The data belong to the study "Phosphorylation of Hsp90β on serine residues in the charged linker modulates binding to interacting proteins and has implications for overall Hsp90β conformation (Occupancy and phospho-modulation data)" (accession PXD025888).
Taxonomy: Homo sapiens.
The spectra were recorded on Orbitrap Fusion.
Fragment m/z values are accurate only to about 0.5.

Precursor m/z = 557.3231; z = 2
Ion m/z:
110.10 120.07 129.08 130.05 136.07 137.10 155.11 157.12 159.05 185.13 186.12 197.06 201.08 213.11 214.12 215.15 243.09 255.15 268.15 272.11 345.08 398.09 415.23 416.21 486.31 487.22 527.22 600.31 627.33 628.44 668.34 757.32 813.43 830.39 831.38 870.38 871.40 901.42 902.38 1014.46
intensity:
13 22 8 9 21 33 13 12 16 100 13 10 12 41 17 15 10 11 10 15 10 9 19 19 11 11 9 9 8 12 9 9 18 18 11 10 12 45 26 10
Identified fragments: 155.11 [y1 +K[Label:13C(6)15N(2)]], 268.15 [y2 +L], 415.23 [y3 +F], 486.31 [y4 +A], 628.44 [y6 +AA], 830.39 [y8 +SD], 901.42 [y9 +A], 1014.46 [y10 +L], 213.11 [b2 +VL], 137.10 [y1-H2O], 813.43 [y8-NH3], 185.13 [a2], 600.31 [a7], 120.07 [imm. F], 831.38 [y8 iso1], 902.38 [y9 iso1]
Candidate: VLASDAAAFLK[Label:13C(6)15N(2)]
Reliability: firm
Modifications: a heavy SILAC label on K11
Error: -0.4 ppm
Explained intensity: 58%
Bond coverage: 8 of 10
Protein's organism: Homo sapiens
Measured neutral mass: 1112.632 Da
Residues the ladder does not order: S4-D5